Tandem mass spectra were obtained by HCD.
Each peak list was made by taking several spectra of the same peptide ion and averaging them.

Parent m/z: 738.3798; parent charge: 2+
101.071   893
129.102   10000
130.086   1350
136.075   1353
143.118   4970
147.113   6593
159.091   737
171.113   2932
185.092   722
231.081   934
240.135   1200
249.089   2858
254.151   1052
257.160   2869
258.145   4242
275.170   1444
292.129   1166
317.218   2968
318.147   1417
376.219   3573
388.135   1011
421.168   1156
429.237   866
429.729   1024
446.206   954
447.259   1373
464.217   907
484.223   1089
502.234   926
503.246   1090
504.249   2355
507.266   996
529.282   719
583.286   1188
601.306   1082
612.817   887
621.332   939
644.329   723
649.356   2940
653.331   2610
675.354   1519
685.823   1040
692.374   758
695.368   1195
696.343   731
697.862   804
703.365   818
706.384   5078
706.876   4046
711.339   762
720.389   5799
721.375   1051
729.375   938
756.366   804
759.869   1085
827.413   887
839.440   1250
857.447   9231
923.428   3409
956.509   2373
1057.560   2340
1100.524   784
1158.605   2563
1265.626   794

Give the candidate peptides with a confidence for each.
GLM(+15.99)TTVHATTATQK
Confidence in the match: 99%

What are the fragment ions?
immonium Q: 101.07
y1-H2O: 129.10
y1-NH3: 130.09
a2: 143.12
y1: 147.11
b2: 171.11
internal M(+15.99)T-H2O: 231.08
internal M(+15.99)T: 249.09
b3-CH4SO: 254.15
y2-H2O: 257.16
y2-NH3: 258.15
y2: 275.17
b3: 318.15
y3: 376.22
y8^2+: 429.24
y4: 447.26
b5-H2O: 502.23
y10^2+: 529.28
b12^2+: 601.31
y12-CH4SO^2+: 621.33
y12-H2O^2+: 644.33
y6: 649.36
y12^2+: 653.33
b7-CH4SO: 692.37
y7-NH3: 703.37
p-CH4SO^2+: 706.38
p-CH4SO^2+ isotope: 706.88
y7: 720.39
p-H2O^2+: 729.38
b7: 756.37
b8: 827.41
y8-H2O: 839.44
y8: 857.45
y9: 956.51
y10: 1057.56
b11: 1100.52
y11: 1158.61

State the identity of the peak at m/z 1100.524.
The peak at m/z 1100.524 is the ion b11, which here means the first 11 residues (GLMTTVHATTA), charge 1+.

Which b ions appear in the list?
b2, b3, b7, b8, b11 and b12.

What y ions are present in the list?
y1, y2, y3, y4, y6, y7, y8, y9, y10, y11 and y12.